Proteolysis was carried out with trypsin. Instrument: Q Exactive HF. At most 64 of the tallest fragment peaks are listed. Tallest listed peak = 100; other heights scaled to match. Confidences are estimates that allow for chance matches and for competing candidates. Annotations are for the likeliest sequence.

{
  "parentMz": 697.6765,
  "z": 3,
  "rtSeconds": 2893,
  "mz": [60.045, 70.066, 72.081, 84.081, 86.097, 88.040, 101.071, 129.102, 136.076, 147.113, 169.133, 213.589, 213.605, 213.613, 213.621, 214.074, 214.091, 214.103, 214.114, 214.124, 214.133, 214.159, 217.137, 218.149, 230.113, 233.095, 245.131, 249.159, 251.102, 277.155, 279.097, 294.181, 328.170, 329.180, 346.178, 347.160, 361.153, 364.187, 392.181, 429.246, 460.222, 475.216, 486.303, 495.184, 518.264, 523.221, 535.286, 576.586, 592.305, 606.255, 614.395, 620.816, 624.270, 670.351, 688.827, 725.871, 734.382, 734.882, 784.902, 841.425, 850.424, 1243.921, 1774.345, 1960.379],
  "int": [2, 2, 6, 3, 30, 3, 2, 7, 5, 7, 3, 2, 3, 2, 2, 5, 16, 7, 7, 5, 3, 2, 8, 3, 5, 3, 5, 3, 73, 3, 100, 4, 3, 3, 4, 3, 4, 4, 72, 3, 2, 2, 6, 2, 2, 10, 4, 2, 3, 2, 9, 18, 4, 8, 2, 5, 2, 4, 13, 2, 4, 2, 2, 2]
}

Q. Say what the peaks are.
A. 147.113 -> y1 +K, 486.303 -> y4 +PNK, 614.395 -> y5 +K, 429.246 -> y8^2 +GAD, 535.286 -> y10^2 +PD, 592.305 -> y11^2 +N, 620.816 -> y12^2 +G, 670.351 -> y13^2 +V, 734.382 -> y14^2 +Q, 784.902 -> y15^2 +T, 850.424 -> y16^2 +M, 279.097 -> b2 +DY, 392.181 -> b3 +L, 523.221 -> b4 +M, 624.270 -> b5 +T, 129.102 -> y1-H2O, 725.871 -> y14-NH3^2, 841.425 -> y16-H2O^2, 606.255 -> b5-H2O, 88.040 -> a1, 251.102 -> a2, 364.187 -> a3, 217.137 -> internal LM-CO, 230.113 -> internal TQ, 233.095 -> internal MT, 245.131 -> internal LM, 249.159 -> internal YL-CO, 277.155 -> internal YL, 328.170 -> internal LMT-H2O, 329.180 -> internal TQV, 346.178 -> internal LMT, 361.153 -> internal MTQ, 460.222 -> internal MTQV, 70.066 -> imm P, 72.081 -> imm V, 84.081 -> imm K-NH3, 86.097 -> imm L/I, 101.071 -> imm Q, 136.076 -> imm Y

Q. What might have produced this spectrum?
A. {"DYLMTQVGNPDGADKPNKK": "99%"}

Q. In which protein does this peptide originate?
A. Fructose-bisphosphate aldolase (CNAG_06770, J9VI18), residues 309 to 327.

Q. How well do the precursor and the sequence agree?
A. theoretical_mz=697.6774; error=-1.2 ppm.

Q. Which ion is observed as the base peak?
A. Ion: b2. m/z: 279.097. Corresponds to the first 2 residues (DY), charge 1+.